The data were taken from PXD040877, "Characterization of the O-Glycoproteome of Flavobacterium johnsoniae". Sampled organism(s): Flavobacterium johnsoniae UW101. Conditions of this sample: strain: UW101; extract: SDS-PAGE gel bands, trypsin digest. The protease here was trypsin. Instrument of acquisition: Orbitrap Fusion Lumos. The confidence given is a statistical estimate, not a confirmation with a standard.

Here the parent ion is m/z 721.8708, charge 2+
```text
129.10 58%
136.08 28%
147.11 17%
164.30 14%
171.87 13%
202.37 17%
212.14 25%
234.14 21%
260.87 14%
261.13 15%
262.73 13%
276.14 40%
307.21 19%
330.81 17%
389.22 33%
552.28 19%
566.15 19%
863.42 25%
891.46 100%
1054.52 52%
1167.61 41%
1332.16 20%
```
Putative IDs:
#1 M(+15.99)KLYPIESGNFK: 0.90
PTMs: oxidation on M1
Molecular formula: C66H103N15O19S
Explained intensity: 67%
Bonds covered: 5 of 11
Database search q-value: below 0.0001
From protein: Beta-lactamase domain protein (Fjoh_1187, A5FKP4)
Taxon: Flavobacterium johnsoniae
Precursor neutral mass: 1441.727 Da
Order not shown by the fragments: M1-K2, P5-E7, S8-F11
Explained peaks: 891.46 -> b7, 129.10 -> y1-H2O, 1054.52 -> y9, 1167.61 -> y10, 276.14 -> b2, 389.22 -> b3, 136.08 -> imm(Y), 212.14 -> b2-CH4SO, 552.28 -> b4, 147.11 -> y1